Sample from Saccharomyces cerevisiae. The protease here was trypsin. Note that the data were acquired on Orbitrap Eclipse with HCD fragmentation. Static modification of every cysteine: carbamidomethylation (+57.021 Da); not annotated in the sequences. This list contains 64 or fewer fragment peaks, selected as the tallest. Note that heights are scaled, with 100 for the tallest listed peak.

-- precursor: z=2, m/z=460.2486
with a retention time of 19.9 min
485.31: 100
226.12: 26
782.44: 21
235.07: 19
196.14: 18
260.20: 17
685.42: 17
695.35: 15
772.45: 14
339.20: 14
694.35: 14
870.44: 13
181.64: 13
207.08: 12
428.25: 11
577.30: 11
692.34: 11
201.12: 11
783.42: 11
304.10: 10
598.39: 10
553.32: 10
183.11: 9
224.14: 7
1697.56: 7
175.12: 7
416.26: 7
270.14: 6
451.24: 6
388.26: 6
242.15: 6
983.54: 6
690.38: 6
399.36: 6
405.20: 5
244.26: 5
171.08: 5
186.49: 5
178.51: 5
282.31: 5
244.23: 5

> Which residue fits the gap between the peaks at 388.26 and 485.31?
Gap 97.05: proline (P), residue mass 97.05.

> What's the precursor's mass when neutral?
918.483 Da; that is (m/z − 1.00728) times 2.

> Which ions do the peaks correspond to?
485.31: y4+
226.12: int(PQ)
235.07: b2+
260.20: y2+
685.42: y6+
772.45: y7+
339.20: int(IPQ)
207.08: a2+
428.25: precursor-CH4SO++
201.12: int(SI)
304.10: b3-H2O+
598.39: y5+
183.11: int(SI-H2O)
451.24: precursor-H2O++
388.26: y3+
242.15: int(QL)
171.08: b2-CH4SO+

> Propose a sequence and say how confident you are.
- M(+15.99)SSIPQLK [high, 99%]

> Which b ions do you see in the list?
b2.

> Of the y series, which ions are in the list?
y2, y3, y4, y5, y6 and y7.

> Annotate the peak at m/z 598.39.
At m/z 598.39 the ion is y5+, which denotes the last 5 residues (IPQLK), charge 1+.